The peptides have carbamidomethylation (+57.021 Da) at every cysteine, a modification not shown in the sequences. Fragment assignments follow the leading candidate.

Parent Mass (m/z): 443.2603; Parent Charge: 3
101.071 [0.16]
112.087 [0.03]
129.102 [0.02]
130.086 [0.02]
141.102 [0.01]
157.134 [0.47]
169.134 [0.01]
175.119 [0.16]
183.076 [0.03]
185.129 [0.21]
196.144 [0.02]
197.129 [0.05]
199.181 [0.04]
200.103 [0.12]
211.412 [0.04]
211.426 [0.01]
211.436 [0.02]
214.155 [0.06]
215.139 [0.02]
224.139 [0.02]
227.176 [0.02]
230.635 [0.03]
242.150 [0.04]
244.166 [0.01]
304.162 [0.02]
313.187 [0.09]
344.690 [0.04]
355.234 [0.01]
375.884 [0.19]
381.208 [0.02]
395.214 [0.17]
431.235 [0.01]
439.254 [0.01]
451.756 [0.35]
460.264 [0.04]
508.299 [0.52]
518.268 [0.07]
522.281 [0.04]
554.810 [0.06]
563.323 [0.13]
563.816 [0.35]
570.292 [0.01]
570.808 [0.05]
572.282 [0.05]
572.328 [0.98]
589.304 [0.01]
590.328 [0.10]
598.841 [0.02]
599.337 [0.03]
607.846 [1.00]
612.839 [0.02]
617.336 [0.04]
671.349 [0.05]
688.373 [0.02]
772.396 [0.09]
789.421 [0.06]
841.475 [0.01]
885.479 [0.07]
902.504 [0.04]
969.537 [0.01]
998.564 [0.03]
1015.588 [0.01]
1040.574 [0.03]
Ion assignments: y1 +R = 175.119; y2 +E = 304.162; y3 +R = 460.264; y3^2 = 230.635; y4 +E = 589.304; y5 +V = 688.373; y5^2 = 344.690; y6 +T = 789.421; y6^2 = 395.214; y7 +L = 902.504; y7^2 = 451.756; y8 +L = 1015.588; y8^2 = 508.299; y9^2 +Q = 572.328; y10^2 +A = 607.846; b2 +LA = 185.129; b3 +Q = 313.187; y4-NH3 = 572.282; y5-NH3 = 671.349; y6-NH3 = 772.396; y7-NH3 = 885.479; y8-NH3 = 998.564; y9-H2O^2 = 563.323; y9-NH3^2 = 563.816; y10-H2O^2 = 598.841; y10-NH3^2 = 599.337; a2 = 157.134; internal-LT-H2O = 197.129; internal-LL-CO = 199.181; internal-AQ = 200.103; internal-QL-CO = 214.155; internal-LT = 215.139; internal-LL = 227.176; internal-QL = 242.150; internal-QLL = 355.234; imm(Q) = 101.071; imm(R-NH3) = 112.087
Candidate sequences:
- LAQLLTVERER, probability 99%
Modified residues: none
Error: -2.2 ppm
Backbone bonds with an ion: 10 of 10
Source protein: Large ribosomal subunit protein uL29 (rpmC, P73312)

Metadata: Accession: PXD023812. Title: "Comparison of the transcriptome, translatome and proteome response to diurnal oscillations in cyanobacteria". The sample originates from Synechocystis sp. PCC 6803 substr. GT-I. Recorded for this sample: strain: PCC 6803 substrain GT-I; material: cells; medium: BG-11; setting: turbidostat photobioreactor, artificial day-night light regime, 7% CO2. Proteins were proteolysed with trypsin. Acquisition details: instrument Q Exactive HF, fragmentation HCD.